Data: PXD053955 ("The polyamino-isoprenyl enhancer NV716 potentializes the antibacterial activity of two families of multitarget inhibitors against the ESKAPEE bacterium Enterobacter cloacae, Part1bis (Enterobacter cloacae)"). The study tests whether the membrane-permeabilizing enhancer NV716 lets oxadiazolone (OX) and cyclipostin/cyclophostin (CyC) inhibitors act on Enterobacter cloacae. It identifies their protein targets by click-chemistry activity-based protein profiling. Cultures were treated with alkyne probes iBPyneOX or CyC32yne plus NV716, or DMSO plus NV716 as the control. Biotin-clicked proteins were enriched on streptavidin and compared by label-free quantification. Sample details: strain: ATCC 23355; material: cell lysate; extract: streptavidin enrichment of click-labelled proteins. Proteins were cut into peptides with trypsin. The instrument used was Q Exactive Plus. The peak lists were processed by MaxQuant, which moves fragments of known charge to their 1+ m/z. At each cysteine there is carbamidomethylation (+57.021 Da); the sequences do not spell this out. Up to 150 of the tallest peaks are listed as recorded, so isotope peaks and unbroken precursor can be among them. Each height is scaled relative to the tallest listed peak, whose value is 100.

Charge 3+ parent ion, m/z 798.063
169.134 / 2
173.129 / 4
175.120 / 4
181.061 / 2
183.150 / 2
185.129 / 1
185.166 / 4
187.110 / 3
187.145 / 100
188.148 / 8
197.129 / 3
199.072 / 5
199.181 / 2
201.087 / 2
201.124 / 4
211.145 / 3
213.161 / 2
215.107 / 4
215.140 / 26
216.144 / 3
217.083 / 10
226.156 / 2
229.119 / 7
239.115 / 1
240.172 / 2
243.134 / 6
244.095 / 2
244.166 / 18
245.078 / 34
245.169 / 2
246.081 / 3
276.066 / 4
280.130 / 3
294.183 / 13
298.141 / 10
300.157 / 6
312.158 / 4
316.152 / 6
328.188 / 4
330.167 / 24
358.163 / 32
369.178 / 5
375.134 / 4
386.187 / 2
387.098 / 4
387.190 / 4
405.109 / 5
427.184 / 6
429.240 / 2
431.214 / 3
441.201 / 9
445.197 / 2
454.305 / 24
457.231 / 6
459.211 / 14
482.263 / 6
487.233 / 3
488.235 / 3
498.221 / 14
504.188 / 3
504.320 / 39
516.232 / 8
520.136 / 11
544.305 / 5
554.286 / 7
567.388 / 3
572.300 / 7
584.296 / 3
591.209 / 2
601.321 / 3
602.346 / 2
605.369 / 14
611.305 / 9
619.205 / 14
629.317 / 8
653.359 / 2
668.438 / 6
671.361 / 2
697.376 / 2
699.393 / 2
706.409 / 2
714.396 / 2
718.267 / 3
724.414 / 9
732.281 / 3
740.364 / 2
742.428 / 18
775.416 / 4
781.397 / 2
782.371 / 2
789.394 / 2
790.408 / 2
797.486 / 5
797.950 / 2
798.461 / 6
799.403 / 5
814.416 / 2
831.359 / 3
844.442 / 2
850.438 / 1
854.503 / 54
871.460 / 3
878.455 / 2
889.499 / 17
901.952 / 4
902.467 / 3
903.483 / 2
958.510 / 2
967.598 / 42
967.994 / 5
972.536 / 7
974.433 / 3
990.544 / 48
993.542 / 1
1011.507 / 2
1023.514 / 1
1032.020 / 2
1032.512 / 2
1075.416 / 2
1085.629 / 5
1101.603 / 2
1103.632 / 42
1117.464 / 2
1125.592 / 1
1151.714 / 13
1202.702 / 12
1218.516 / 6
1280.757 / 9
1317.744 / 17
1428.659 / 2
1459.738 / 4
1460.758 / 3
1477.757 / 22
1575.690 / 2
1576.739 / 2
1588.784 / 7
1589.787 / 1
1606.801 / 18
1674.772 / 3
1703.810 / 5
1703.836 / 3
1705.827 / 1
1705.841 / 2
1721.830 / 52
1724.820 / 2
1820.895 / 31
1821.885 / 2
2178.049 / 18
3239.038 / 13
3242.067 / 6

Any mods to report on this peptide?
Negative.

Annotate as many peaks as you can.
187.145 is a2, 1721.830 is y14, 990.544 is y8, 1103.632 is y9, 504.320 is y4, 245.078 is internal DE, 358.163 is internal LDE, 1820.895 is y15, 215.140 is b2, 330.167 is b3, 1477.757 is y12, 1606.801 is y13, 2178.049 is y18, 742.428 is y6, 889.499 is y7, 605.369 is y5, 459.211 is b4, 294.183 is y2, 1202.702 is y10, 520.136 is internal DECD, 217.083 is internal DE-CO, 441.201 is b4-H2O, 724.414 is y6-H2O, 188.148 is a2 iso1, 229.119 is internal LD, 554.286 is b5-H2O, 572.300 is b5, 972.536 is y8-H2O, 1588.784 is y13-H2O, 457.231 is internal DELV, 243.134 is internal EL, 405.109 is internal DEC, 1085.629 is y9-H2O, 1703.810 is y14-H2O, 544.305 is a5, 276.066 is internal CD, 201.124 is internal LD-CO, 185.166 is internal LV-CO, 375.134 is internal CDV, 312.158 is b3-H2O, 1459.738 is y12-H2O, 901.952 is y15-H2O++, 328.188 is internal LVD, 387.098 is internal DEC-H2O, 197.129 is b2-H2O, 211.145 is internal PL, 431.214 is a4, 246.081 is internal DE iso1, 487.233 is internal TFHT, 216.144 is b2 iso1, 1032.020 is y17++, 213.161 is internal LV, 429.240 is internal DVIT, 386.187 is internal TFH, 653.359 is b6-H2O, 671.361 is b6, 183.150 is internal PL-CO, 1821.885 is y15 iso1, 1589.787 is y13-H2O iso1, 239.115 is internal HT

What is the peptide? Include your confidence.
TLDELVDECDVITFHTPLFK (firm, 99%)